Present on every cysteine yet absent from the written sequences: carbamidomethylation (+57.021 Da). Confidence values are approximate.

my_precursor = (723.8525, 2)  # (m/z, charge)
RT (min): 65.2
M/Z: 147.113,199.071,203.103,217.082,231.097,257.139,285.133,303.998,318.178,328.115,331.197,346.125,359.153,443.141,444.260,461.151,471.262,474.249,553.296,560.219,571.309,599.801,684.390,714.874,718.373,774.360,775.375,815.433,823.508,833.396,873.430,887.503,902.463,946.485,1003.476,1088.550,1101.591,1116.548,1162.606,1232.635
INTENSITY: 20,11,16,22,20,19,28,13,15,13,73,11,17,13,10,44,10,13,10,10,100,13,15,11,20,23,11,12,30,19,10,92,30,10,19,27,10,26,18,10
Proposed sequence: TEQWSMLPPETK [0.99]
Modifications: none
Formula: C64H99N15O21S
Precursor error: +3.0 ppm
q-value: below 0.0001
Residues whose order the peaks leave open: T1-E2, P9-T11
Peak annotations: 571.309 = y5, 902.463 = y8, 1088.550 = y9, 231.097 = b2, 147.113 = y1, 359.153 = b3, 203.103 = a2, 684.390 = y6, 599.801 = y10-H2O^2, 474.249 = y4, 815.433 = y7, 553.296 = y5-H2O

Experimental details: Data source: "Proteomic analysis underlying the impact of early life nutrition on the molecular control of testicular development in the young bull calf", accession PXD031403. organism=Bos taurus. The sample: material: testes parenchyma. Cleavage enzyme: trypsin. Peptides were fragmented with HCD and the spectra were recorded on Q Exactive.